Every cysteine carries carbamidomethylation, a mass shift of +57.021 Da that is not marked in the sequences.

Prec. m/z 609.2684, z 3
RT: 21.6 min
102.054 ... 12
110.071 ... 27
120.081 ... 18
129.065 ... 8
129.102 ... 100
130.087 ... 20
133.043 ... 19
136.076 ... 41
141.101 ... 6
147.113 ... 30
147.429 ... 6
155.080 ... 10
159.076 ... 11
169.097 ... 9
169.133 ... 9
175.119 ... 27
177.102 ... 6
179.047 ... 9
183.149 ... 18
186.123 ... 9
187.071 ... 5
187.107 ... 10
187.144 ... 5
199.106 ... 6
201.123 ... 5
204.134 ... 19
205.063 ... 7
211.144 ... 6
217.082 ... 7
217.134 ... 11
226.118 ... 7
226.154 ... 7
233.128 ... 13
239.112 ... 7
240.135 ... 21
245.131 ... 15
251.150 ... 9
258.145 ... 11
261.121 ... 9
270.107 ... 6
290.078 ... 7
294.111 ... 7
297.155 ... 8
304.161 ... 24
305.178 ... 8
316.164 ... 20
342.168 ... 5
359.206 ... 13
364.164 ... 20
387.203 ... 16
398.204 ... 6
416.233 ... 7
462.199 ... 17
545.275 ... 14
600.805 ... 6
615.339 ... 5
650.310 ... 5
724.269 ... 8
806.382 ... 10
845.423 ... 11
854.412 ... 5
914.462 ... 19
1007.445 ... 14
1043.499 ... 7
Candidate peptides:
1. THTGEKPHECRECGK | high, 90%
Formula: C72H116N26O26S2
Calculated mass: 1824.7996 Da
Precursor error: -8.9 ppm
Explained intensity: 32%
Fragment matches: 147.113 y1, 204.134 y2, 364.164 y3, 239.112 b2, 129.102 y1-H2O, 130.087 y1-NH3, 186.123 y2-H2O, 187.107 y2-NH3, 102.054 imm E, 110.071 imm H, 133.043 imm C(cam)

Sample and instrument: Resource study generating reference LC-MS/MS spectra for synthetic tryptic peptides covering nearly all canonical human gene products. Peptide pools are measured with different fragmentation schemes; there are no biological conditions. Conditions of this sample: run type: standard. Fragmented by HCD. The sample consists of synthetic peptides.